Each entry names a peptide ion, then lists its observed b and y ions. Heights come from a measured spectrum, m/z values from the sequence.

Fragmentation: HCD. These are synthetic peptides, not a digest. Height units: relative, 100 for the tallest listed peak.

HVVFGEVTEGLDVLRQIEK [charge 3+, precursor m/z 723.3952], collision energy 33
147.113 15 <y1>
237.135 100 <b2>
276.155 14 <y2>
336.203 24 <b3>
337.203 4 <y5 2+>
384.706 3 <b7 2+>
389.239 4 <y3>
435.229 6 <b8 2+>
443.279 8 <y7 2+>
483.271 8 <b4>
500.793 2 <y8 2+>
517.298 4 <y4>
528.261 2 <b10 2+>
540.293 4 <b5>
557.335 2 <y9 2+>
585.846 8 <y10 2+>
650.367 3 <y11 2+>
669.336 26 <b6>
673.399 10 <y5>
700.891 11 <y12 2+>
750.425 8 <y13 2+>
768.404 16 <b7>
786.483 13 <y6>
814.946 4 <y14 2+>
826.444 3 <b15 2+>
843.457 18 <y15 2+>
869.452 4 <b8>
885.552 16 <y7>
890.473 7 <b16 2+>
916.991 31 <y16 2+>
947.015 3 <b17 2+>
966.525 64 <y17 2+>
998.494 3 <b9>
1000.579 24 <y8>
1011.536 5 <b18 2+>
1016.060 11 <y18 2+>
1055.516 8 <b10>
1113.663 5 <y9>
1170.684 27 <y10>
1283.627 3 <b12>
1299.727 11 <y11>
1400.774 17 <y12>
1499.843 4 <y13>

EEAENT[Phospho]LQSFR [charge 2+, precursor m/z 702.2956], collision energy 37
175.119 54 <y1>
259.092 40 <b2>
322.187 25 <y2>
330.130 13 <b3>
409.219 99 <y3>
537.278 100 <y4>
650.362 75 <y5>
945.419 10 <y7>

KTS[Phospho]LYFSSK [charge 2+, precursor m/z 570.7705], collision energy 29
147.113 73 <y1>
230.150 56 <b2>
234.145 88 <y2>
321.177 95 <y3>
397.148 7 <b3>
468.245 78 <y4>
631.309 76 <y5>
673.296 22 <b5>
744.393 100 <y6>
820.364 15 <b6>
907.396 12 <b7>
911.391 49 <y7>
994.428 12 <b8>
1012.439 34 <y8>

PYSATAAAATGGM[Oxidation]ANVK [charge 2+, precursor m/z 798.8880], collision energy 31
147.113 21 <y1>
246.181 15 <y2>
261.123 97 <b2>
348.155 88 <b3>
360.224 18 <y3>
419.193 48 <b4>
431.261 15 <y4>
520.240 33 <b5>
578.297 9 <y5>
591.277 30 <b6>
635.318 15 <y6>
662.314 36 <b7>
692.340 39 <y7>
733.352 21 <b8>
793.387 61 <y8>
804.389 6 <b9>
864.424 76 <y9>
935.461 82 <y10>
1006.499 100 <y11>
1077.536 48 <y12>
1178.583 45 <y13>
1249.620 18 <y14>
1336.653 48 <y15>
1499.716 9 <y16>

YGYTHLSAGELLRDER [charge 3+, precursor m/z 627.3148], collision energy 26
175.119 7 <y1>
221.092 8 <b2>
304.162 82 <y2>
384.155 9 <b3>
401.233 8 <y6 2+>
485.203 7 <b4>
494.265 4 <y8 2+>
529.783 5 <y9 2+>
573.299 76 <y10 2+>
622.262 12 <b5>
629.841 53 <y11 2+>
698.371 63 <y12 2+>
735.346 14 <b6>
748.894 47 <y13 2+>
788.891 100 <b14 2+>
830.426 16 <y14 2+>
853.413 6 <b15 2+>
858.937 17 <y15 2+>
1079.479 4 <b10>